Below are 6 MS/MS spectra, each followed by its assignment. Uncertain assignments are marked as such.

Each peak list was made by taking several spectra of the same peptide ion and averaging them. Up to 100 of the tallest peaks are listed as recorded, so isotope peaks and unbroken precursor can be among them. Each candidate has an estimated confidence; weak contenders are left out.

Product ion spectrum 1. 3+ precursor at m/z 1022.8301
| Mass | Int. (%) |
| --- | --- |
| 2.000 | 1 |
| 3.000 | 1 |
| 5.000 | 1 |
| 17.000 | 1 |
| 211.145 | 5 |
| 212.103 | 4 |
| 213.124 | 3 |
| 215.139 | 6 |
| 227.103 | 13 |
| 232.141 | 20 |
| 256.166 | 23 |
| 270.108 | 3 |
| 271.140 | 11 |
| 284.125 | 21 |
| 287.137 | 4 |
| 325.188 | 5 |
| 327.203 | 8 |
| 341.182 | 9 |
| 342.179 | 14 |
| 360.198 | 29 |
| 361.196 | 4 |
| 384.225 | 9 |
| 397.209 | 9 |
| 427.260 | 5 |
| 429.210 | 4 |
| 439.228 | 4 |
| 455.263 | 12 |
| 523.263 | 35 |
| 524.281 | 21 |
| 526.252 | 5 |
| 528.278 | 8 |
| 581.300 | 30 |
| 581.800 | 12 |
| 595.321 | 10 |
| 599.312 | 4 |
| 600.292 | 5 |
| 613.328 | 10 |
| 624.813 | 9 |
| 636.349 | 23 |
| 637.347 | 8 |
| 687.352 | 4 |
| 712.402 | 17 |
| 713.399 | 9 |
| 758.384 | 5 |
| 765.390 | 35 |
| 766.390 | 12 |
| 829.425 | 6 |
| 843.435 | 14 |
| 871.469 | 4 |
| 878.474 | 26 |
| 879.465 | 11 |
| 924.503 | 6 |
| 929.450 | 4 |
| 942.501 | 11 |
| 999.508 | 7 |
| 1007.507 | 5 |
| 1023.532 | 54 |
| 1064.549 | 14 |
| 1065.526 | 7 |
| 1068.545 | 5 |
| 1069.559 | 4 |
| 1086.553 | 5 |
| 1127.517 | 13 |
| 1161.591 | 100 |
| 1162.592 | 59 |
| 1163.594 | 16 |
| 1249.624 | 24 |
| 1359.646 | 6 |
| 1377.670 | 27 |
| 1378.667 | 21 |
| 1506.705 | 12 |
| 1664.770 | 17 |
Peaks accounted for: 232.141 y2 +GR, 360.198 y3 +Q, 523.263 y4 +Y, 636.349 y5 +L, 765.390 y6 +E, 878.474 y7 +I, 1007.507 y8 +E, 1064.549 y9 +G, 1161.591 y10 +P, 581.300 y10++, 624.813 y11++ +S, 1377.670 y12 +E, 1506.705 y13 +E, 1664.770 y15 +GT, 256.166 b3 +IAA, 384.225 b5 +GA, 1359.646 y12-H2O, 271.140 internal AAGA, 284.125 internal PGE, 397.209 internal PGEI, 526.252 internal PGEIE, 361.196 y3 M+1, 581.800 y10++ M+1, 637.347 y5 M+1, 766.390 y6 M+1, 879.465 y7 M+1, 1162.592 y10 M+1, 1163.594 y10 M+2, 1378.667 y12 M+1
Sequence: IAAGAS(prop)AVM(ox)VGSMLAGTEESPGEIELYQGR (weak, 50%) or IAAGAS(prop)AVMVGSM(ox)LAGTEESPGEIELYQGR (weak, 45%)
Protein: Inosine-5'-monophosphate dehydrogenase (guaB, P0ADG7)

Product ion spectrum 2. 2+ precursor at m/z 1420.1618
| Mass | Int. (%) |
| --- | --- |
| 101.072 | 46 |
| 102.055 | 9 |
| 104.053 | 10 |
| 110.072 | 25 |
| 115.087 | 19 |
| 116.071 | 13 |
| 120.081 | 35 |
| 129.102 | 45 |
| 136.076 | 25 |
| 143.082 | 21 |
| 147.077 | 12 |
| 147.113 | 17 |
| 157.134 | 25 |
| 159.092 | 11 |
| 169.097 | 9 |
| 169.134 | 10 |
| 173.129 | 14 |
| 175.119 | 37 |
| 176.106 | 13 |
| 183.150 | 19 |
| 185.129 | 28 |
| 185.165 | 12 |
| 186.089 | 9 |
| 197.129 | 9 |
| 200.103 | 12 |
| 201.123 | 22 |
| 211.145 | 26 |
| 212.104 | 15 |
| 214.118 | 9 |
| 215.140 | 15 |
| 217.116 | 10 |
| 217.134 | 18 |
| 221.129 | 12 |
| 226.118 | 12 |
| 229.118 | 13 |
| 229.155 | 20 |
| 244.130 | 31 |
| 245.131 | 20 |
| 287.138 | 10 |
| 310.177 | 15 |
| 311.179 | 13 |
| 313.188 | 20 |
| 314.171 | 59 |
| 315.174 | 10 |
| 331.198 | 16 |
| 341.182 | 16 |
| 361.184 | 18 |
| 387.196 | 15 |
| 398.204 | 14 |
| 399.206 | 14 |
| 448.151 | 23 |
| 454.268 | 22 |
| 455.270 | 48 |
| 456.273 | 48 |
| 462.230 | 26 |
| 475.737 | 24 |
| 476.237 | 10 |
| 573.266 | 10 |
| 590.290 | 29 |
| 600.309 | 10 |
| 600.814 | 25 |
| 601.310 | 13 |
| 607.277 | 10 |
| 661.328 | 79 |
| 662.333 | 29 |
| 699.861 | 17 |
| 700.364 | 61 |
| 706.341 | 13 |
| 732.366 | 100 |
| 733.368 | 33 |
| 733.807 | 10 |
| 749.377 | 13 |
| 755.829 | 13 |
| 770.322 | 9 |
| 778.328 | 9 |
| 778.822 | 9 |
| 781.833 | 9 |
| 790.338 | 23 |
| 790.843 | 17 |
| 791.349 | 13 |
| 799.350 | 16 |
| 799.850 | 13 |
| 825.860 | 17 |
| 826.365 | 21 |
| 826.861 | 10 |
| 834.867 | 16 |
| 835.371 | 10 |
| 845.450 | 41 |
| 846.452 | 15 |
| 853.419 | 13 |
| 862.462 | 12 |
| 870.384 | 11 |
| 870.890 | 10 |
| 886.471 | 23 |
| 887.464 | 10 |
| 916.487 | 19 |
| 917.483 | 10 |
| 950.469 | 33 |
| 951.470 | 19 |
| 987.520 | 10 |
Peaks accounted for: 175.119 y1 +R, 361.184 y3 +GE, 462.230 y4 +T, 590.290 y5 +Q, 661.328 y6 +A, 732.366 y7 +A, 845.450 y8 +L, 987.520 y10 +AA, 185.129 b2 +LA, 313.188 b3 +Q, 287.138 y2-NH3, 573.266 y5-NH3, 157.134 a2, 214.118 internal AAA, 101.072 imm Q, 102.055 imm E, 104.053 imm M, 136.076 imm Y, 662.333 y6 M+1, 733.368 y7 M+1, 846.452 y8 M+1
Sequence: LAQM(ox)QQLSYQDDDSAAAAALAAQTGER (strong, 90%)
PTMs: oxidation on M4; Formula: C116H187N35O46S; Bonds covered: 10 of 26; Order not shown by the fragments: L1-A2, M4-A17, G25-E26

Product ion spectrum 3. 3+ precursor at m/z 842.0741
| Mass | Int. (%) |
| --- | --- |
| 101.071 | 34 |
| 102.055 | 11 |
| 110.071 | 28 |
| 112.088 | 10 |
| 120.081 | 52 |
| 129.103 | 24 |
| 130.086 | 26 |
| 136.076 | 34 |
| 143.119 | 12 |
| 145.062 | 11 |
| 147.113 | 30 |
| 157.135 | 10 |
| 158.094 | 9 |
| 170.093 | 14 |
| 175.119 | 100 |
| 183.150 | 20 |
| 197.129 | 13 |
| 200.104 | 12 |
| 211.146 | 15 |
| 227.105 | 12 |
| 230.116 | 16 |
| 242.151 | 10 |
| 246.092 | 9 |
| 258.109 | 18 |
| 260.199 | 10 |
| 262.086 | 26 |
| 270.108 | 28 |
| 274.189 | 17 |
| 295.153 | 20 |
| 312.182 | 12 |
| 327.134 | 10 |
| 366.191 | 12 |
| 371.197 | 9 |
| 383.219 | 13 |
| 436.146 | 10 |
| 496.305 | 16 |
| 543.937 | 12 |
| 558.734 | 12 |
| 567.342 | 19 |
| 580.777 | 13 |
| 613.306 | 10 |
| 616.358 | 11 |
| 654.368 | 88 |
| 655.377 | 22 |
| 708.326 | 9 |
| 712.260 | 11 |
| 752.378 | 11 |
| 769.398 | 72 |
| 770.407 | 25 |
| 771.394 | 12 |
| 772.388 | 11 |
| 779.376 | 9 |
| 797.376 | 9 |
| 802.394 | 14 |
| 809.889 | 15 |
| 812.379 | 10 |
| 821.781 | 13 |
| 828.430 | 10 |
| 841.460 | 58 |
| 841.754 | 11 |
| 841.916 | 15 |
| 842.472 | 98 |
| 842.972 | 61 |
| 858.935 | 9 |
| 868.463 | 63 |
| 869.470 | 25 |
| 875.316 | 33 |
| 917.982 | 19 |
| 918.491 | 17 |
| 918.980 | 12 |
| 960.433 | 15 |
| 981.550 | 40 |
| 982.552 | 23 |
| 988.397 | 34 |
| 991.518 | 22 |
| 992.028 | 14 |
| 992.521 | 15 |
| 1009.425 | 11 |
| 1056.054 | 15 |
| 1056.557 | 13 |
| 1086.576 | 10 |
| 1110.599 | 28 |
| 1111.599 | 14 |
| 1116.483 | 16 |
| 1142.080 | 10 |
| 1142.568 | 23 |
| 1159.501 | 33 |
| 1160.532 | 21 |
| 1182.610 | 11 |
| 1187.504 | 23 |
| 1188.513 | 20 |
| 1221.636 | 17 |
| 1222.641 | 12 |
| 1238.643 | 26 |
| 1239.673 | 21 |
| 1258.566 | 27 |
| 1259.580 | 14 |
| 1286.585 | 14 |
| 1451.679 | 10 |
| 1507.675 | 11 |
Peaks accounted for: 175.119 y1 +R, 312.182 y2 +H, 383.219 y3 +A, 496.305 y4 +L, 567.342 y5 +A, 654.368 y6 +S, 769.398 y7 +D, 868.463 y8 +V, 981.550 y9 +L, 1110.599 y10 +E, 1238.643 y11 +Q, 1142.080 y20++, 145.062 b2 +SG, 436.146 b5 +PGD(na), 712.260 b7 +EF, 875.316 b8 +Y, 988.397 b9 +L, 1116.483 b10 +Q, 1187.504 b11 +A, 1286.585 b12 +V, 158.094 y1-NH3, 295.153 y2-NH3, 366.191 y3-NH3, 752.378 y7-NH3, 1221.636 y11-NH3, 1159.501 a11, 1258.566 a12, 200.104 internal QA, 230.116 internal QE-CO, 242.151 internal LQ, 258.109 internal QE, 371.197 internal QEL, 101.071 imm Q, 102.055 imm E, 110.071 imm H, 112.088 imm R-NH3, 120.081 imm F, 136.076 imm Y, 655.377 y6 M+1, 770.407 y7 M+1, 869.470 y8 M+1, 982.552 y9 M+1, 1111.599 y10 M+1, 1142.568 y20++ M+1, 1188.513 b11 M+1, 1222.641 y11-NH3 M+1, 1259.580 a12 M+1
Sequence: SGPGDEFYLQAVQELVDSALAHR with a sodium ion in place of a proton (+21.982 Da); the site is not settled (very strong, 99%)
Protein: Protein YeeZ (yeeZ, P0AD12)

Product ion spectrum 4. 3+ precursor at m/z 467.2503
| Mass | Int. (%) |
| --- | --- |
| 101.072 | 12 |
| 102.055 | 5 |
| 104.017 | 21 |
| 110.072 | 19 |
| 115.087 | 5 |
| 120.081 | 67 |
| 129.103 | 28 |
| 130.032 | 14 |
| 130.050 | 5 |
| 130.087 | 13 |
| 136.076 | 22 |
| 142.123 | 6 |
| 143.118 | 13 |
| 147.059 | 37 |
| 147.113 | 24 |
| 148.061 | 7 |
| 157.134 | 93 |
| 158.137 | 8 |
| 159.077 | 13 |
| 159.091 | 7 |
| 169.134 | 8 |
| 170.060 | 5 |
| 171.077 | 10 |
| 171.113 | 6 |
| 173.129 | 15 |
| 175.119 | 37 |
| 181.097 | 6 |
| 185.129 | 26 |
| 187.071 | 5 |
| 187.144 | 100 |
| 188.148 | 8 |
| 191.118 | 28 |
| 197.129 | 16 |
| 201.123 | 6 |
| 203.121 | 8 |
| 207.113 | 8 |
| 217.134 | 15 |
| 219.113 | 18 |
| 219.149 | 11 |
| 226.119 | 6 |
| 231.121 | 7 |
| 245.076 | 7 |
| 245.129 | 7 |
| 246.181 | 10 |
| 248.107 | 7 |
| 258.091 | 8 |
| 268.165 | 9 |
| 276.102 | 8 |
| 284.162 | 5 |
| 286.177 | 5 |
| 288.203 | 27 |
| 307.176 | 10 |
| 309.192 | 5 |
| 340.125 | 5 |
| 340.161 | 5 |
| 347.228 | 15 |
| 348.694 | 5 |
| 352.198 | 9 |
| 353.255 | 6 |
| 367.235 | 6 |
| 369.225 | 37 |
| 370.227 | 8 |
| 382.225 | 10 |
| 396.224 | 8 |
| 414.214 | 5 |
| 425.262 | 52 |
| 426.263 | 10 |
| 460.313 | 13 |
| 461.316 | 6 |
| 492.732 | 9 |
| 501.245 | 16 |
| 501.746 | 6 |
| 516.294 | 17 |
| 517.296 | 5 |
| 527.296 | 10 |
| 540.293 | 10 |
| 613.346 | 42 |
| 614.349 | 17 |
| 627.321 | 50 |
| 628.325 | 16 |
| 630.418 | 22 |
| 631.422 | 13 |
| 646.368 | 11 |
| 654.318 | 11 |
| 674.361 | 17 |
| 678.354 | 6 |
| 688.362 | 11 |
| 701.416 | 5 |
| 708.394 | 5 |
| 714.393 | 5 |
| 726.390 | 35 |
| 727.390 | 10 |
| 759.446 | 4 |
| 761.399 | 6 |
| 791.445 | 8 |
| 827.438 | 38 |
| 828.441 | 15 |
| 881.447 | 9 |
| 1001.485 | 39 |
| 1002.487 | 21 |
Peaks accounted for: 175.119 y1 +R, 288.203 y2 +I, 425.262 y3 +H, 540.293 y4 +D, 627.321 y5 +S, 726.390 y6 +V, 827.438 y7 +T, 1001.485 y8 +C(pam), 501.245 y8++, 185.129 b2 +AL, 286.177 b3 +T, 492.732 y8-NH3++, 268.165 b3-H2O, 157.134 a2, 340.125 internal SDH, 110.072 imm H, 158.137 a2 M+1, 426.263 y3 M+1, 501.746 y8++ M+1, 628.325 y5 M+1, 727.390 y6 M+1, 828.441 y7 M+1, 1002.487 y8 M+1
Sequence: ALTIC(pam)TVSDHIR (very strong, 99%)
PTMs: propionamide on C5; Formula: C59H102N18O19S; Bonds covered: 10 of 11; Protein: Purine nucleoside phosphorylase DeoD-type (deoD, P0ABP8); Order not shown by the fragments: A1-L2

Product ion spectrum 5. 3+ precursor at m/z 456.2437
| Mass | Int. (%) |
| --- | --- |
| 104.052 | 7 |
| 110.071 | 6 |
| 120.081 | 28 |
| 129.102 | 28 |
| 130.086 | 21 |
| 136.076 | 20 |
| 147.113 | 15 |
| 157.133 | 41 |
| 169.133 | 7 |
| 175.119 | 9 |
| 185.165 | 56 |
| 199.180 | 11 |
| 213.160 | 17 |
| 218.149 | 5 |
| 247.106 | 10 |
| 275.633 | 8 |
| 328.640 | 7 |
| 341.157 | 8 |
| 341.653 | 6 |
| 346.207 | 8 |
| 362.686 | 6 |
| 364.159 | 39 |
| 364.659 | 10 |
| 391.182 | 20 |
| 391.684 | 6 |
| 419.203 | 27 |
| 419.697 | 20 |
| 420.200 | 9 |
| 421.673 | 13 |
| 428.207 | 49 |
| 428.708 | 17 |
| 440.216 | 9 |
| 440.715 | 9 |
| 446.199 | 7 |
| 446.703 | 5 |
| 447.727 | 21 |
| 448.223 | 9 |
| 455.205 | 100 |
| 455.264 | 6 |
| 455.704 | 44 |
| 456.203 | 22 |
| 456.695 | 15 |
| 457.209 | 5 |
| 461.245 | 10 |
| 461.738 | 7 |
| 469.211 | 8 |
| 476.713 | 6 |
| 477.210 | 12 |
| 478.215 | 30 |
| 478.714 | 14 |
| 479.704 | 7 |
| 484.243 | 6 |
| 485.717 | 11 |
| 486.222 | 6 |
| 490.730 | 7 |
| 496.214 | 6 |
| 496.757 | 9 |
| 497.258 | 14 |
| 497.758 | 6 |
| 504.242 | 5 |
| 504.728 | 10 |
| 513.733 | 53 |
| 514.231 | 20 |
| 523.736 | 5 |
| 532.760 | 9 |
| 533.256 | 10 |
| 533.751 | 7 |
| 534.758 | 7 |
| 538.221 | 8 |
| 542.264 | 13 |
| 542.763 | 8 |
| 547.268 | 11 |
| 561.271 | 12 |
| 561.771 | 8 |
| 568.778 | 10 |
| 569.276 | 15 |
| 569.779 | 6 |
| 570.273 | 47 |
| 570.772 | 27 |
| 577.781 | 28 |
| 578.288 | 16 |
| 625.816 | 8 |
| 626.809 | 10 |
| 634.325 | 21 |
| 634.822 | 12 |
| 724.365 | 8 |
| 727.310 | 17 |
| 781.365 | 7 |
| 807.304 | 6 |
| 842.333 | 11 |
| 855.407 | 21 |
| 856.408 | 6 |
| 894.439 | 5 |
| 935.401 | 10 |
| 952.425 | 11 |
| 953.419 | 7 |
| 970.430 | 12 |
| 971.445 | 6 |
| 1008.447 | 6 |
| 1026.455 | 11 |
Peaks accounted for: 147.113 y1 +K, 218.149 y2 +A, 346.207 y4 +AG, 970.430 y10, 485.717 y10++, 542.264 y11++ +L, 577.781 y12++ +A, 634.325 y13++ +L, 213.160 b2 +VL, 129.102 y1-H2O, 130.086 y1-NH3, 952.425 y10-H2O, 476.713 y10-H2O++, 477.210 y10-NH3++, 533.256 y11-H2O++, 533.751 y11-NH3++, 568.778 y12-H2O++, 569.276 y12-NH3++, 625.816 y13-NH3++, 185.165 a2, 104.052 imm M, 486.222 y10++ M+1, 542.763 y11++ M+1, 569.779 y12-NH3++ M+1, 578.288 y12++ M+1, 634.822 y13++ M+1, 953.419 y10-H2O M+1, 971.445 y10 M+1
Sequence: VLALDMGALVAGAK plus a potassium ion in place of a proton (+37.956 Da), site not determined (very strong, 99%)
Protein: Chaperone protein ClpB (clpB, P63284)

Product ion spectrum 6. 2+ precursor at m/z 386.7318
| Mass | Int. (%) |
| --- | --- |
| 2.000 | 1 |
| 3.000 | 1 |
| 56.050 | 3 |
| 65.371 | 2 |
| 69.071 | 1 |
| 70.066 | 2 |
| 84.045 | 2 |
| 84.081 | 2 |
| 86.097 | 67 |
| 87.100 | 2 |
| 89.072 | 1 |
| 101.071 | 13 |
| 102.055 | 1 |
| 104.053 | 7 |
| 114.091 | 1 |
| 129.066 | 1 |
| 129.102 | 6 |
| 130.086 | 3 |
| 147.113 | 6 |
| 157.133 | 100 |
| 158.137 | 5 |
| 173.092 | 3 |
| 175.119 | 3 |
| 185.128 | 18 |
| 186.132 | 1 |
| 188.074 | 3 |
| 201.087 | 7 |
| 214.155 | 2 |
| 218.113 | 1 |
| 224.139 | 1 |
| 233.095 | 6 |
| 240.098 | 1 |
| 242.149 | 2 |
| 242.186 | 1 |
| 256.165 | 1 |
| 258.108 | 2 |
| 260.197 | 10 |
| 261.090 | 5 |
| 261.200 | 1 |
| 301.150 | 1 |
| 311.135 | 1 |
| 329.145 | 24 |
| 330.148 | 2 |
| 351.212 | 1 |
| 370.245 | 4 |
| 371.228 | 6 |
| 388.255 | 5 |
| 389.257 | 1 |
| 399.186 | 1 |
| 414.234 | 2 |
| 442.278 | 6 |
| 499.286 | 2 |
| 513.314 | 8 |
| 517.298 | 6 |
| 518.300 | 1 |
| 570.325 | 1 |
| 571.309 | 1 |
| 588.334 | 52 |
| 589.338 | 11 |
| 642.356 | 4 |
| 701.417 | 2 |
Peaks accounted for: 147.113 y1 +K, 260.197 y2 +L, 517.298 y4 +EQ, 588.334 y5 +A, 701.417 y6 +I, 351.212 y6++, 185.128 b2 +AI, 256.165 b3 +A, 129.102 y1-H2O, 130.086 y1-NH3, 242.186 y2-H2O, 370.245 y3-H2O, 371.228 y3-NH3, 499.286 y4-H2O, 570.325 y5-H2O, 571.309 y5-NH3, 157.133 a2, 173.092 internal AE-CO, 201.087 internal AE, 214.155 internal QL-CO, 240.098 internal EQ-H2O, 242.149 internal QL, 258.108 internal EQ, 311.135 internal AEQ-H2O, 329.145 internal AEQ, 84.045 imm E-H2O, 84.081 imm K-NH3, 86.097 imm L/I, 101.071 imm Q, 102.055 imm E, 87.100 imm L/I M+1, 158.137 a2 M+1, 186.132 b2 M+1, 261.200 y2 M+1, 330.148 internal AEQ M+1, 518.300 y4 M+1, 589.338 y5 M+1
Sequence: AIAEQLK (very strong, 99%)
PTMs: none; Formula: C34H61N9O11; Bonds covered: 5 of 6; Protein: Large ribosomal subunit protein uL18 (rplR, P0C018); Order not shown by the fragments: E4-Q5

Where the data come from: Species: Escherichia coli. Fragment ions were generated by HCD.